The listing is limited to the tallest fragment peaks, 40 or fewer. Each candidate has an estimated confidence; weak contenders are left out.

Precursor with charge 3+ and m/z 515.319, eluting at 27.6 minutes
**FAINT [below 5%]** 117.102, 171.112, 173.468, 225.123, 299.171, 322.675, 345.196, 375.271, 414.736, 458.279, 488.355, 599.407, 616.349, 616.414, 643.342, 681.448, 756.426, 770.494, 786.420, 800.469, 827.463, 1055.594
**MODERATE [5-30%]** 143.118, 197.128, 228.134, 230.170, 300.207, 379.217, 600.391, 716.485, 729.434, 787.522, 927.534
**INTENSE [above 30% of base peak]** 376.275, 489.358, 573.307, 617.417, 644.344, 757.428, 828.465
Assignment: [TMT6plex]-DIDAIAVQLK[TMT6plex]
Estimated confidence: almost certain
Mods: a TMT 6/10/11-plex tag on the N-terminus and a TMT 6/10/11-plex tag on K10; Chemical formula: C64[13C]8H124N14[15N]2O20; Calculated monoisotopic mass: 1542.9387 Da; Intensity explained: 87%; Bonds covered: 9 of 9; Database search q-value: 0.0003; Protein: Uncharacterized protein (CTHT_0011220, G0S0U0); Protein's organism: Chaetomium thermophilum; Order not fixed by the main ion series: none
Peaks accounted for:
| m/z | ion |
|---|---|
| 143.118 | int. AV-CO |
| 171.112 | int. AV |
| 228.134 | int. VQ |
| 230.170 | whole tag |
| 299.171 | int. AVQ |
| 345.196 | b1 |
| 376.275 | y1 |
| 458.279 | b2 |
| 489.358 | y2 |
| 573.307 | b3 |
| 599.407 | y3-H2O |
| 616.349 | a4 |
| 617.417 | y3 |
| 644.344 | b4 |
| 716.485 | y4 |
| 729.434 | a5 |
| 757.428 | b5 |
| 770.494 | y5-NH3 |
| 787.522 | y5 |
| 800.469 | a6 |
| 828.465 | b6 |
| 927.534 | b7 |
| 1055.594 | b8 |

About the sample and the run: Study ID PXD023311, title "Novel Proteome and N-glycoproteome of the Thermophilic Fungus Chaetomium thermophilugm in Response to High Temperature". In terms of species, the sample is from Thermochaetoides thermophila. Sample conditions: strain: CGMCC 3.17990; material: mycelium; medium: CCM medium; time: 3 days growth; temperature: 30, 50 and 55 °C mixed in one TMT set; fraction: 4. Cleavage enzyme: trypsin. Setup: Q Exactive Plus, HCD.